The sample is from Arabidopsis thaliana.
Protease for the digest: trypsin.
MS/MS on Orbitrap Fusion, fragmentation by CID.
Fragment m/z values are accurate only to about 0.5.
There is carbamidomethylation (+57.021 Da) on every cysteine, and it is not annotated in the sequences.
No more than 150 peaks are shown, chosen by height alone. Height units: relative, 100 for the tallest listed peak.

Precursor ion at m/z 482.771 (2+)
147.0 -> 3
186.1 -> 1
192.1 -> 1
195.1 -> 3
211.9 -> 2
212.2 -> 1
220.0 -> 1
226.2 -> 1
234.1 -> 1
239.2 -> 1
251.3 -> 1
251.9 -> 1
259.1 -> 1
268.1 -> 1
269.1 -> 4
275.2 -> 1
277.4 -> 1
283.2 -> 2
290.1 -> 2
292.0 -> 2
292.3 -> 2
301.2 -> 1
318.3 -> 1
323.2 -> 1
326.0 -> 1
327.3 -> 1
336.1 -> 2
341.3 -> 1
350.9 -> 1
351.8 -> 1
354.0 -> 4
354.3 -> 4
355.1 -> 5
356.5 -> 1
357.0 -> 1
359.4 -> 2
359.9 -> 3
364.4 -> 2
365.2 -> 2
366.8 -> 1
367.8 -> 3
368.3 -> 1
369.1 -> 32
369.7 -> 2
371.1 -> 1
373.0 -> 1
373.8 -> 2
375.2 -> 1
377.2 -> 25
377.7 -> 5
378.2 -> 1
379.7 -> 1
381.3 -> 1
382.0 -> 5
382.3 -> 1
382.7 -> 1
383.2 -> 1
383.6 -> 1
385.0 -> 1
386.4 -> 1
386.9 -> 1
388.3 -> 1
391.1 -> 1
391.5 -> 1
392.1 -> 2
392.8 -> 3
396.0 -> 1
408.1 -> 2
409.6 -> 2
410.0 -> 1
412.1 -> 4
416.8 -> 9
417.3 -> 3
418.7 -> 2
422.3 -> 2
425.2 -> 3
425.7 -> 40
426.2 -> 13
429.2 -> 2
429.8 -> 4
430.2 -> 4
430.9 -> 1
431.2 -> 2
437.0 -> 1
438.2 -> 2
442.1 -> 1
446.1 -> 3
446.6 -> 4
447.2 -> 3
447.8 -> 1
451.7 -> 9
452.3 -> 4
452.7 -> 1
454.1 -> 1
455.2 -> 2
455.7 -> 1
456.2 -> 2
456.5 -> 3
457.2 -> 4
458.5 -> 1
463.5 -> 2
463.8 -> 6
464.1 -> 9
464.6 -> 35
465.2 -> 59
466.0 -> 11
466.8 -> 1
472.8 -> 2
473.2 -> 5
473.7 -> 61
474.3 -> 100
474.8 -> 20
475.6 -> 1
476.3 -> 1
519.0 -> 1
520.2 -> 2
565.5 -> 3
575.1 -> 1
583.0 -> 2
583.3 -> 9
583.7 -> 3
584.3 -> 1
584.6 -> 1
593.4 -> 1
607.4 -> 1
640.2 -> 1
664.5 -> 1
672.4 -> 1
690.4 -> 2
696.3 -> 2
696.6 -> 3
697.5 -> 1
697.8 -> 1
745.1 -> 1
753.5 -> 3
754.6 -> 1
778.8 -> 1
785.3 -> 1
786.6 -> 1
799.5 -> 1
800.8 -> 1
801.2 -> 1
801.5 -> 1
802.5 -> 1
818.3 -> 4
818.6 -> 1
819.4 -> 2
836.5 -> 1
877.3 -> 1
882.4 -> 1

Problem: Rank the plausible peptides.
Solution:
* NPGIHGNKK, probability 99%

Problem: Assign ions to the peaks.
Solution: 147.0 y1; 195.1 b2-NH3; 269.1 b3; 377.2 y7^2; 425.7 y8^2; 429.2 y4-NH3; 446.1 y4; 473.7 p-H2O^2; 583.3 y5; 696.3 y6; 753.5 y7; 754.6 y7+i; 818.3 b8

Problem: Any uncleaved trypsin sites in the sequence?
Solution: 1 missed: after K8.

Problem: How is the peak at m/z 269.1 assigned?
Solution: At m/z 269.1: b3, corresponding to the first 3 residues (NPG), charge 1+.